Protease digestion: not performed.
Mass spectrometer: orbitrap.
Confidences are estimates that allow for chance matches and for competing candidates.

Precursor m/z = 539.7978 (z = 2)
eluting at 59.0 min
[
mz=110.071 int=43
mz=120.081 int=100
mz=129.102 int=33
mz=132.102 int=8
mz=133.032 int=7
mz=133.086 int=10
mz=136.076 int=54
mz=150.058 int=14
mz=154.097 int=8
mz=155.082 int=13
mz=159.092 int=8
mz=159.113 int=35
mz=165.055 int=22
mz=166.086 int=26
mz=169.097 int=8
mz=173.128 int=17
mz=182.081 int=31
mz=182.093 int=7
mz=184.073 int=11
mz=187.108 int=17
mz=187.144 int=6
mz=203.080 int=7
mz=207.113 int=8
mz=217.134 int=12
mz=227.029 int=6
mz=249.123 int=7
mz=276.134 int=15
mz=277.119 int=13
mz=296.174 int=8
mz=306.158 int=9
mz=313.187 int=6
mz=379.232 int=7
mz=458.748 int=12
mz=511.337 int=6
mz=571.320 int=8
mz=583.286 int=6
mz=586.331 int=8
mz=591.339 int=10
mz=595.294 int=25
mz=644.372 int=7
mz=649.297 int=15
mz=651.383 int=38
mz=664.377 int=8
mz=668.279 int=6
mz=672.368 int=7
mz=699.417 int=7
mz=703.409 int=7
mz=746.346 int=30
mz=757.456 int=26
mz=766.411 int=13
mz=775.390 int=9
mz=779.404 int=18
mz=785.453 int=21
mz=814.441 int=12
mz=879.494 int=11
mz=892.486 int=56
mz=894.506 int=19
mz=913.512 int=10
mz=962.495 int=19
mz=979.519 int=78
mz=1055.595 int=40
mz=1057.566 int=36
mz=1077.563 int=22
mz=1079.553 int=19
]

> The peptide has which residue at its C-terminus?
Residue: phenylalanine (F).

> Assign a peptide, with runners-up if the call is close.
#1 VSLDRTLQF, probability 99%

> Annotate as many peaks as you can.
imm. F (120.081), a_2 (159.113), y_1 (166.086), b_2-H2O (169.097), b_2 (187.108), y_2-H2O (276.134), y_2-NH3 (277.119), b_5 (571.320), a_6 (644.372), y_5 (664.377), b_6 (672.368), a_7 (757.456), y_6 (779.404), b_7 (785.453), y_7 (892.486), b_8 (913.512), y_8-NH3 (962.495), y_8 (979.519)

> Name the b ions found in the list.
b2, b5, b6, b7 and b8.

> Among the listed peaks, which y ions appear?
y1, y5, y6, y7 and y8.